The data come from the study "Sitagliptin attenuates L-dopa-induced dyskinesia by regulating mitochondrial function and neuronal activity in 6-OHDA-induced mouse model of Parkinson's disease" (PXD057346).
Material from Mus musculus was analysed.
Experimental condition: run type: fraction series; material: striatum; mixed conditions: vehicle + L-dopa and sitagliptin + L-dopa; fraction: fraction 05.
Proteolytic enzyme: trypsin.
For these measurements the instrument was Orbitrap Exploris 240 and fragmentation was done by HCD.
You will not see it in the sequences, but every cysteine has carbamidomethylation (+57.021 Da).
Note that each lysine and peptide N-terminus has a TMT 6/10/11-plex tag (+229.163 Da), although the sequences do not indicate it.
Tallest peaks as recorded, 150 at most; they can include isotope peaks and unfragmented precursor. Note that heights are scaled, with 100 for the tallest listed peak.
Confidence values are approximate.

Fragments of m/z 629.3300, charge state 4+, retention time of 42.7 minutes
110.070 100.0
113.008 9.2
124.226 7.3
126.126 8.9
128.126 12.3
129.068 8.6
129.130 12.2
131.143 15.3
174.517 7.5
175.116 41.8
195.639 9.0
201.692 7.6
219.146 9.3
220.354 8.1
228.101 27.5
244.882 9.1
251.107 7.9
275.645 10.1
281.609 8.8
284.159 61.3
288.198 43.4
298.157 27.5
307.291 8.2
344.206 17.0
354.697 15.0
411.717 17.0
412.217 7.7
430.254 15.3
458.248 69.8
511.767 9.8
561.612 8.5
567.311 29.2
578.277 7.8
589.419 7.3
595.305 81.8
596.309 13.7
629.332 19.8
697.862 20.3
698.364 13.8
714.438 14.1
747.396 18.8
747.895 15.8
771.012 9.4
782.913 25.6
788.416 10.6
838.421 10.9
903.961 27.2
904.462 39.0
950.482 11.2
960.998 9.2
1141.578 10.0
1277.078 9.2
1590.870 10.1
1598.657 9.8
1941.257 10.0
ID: NNHLNQAVHEEREAIIELR (confident, 99%)
PTMs: only the fixed ones | Calculated mass: 2513.3302 Da
Assignments: 175.116 [y1+] | 288.198 [y2+] | 714.438 [y6+] | 697.862 [y11++] | 747.396 [y12++] | 782.913 [y13++] | 903.961 [y15++] | 344.206 [b1+] | 458.248 [b2+] | 595.305 [b3+] | 298.157 [b3++] | 354.697 [b4++] | 411.717 [b5++] | 950.482 [b6+] | 838.421 [y14-NH3++] | 578.277 [b3-NH3+] | 430.254 [a2+] | 567.311 [a3+] | 629.332 [p++++] | 110.070 [immonium H] | 126.126 [reporter ion] | 128.126 [reporter ion] | 129.130 [reporter ion] | 131.143 [reporter ion] | 412.217 [b5++ isotope] | 596.309 [b3+ isotope] | 698.364 [y11++ isotope] | 747.895 [y12++ isotope] | 904.462 [y15++ isotope]